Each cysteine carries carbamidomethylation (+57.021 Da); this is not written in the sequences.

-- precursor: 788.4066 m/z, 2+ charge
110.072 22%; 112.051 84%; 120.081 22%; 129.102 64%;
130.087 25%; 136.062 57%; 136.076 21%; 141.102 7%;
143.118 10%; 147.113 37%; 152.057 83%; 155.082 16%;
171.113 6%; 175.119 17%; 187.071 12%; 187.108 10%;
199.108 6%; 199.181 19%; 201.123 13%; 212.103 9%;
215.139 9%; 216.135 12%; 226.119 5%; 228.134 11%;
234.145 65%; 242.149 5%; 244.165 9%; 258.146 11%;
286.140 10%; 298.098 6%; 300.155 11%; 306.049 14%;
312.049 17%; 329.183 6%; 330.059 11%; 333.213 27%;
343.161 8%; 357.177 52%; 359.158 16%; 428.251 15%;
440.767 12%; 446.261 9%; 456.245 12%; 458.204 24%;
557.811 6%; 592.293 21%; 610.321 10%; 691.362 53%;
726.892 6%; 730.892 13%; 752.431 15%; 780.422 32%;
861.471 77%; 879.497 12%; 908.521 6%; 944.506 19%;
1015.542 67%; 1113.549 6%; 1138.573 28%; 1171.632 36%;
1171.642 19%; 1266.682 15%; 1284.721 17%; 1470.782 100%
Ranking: none found

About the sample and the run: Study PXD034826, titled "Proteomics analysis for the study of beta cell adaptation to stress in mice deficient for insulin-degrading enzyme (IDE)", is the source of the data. The sample material stems from Mus musculus. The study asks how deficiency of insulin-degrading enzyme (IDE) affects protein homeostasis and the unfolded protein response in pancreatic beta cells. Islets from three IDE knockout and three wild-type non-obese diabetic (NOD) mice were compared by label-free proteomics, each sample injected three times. Sample details: strain: NOD; material: pancreatic islets. Proteolysis: trypsin. Acquired on timsTOF. Fragments with a clear isotope pattern were recalculated as singly charged ions.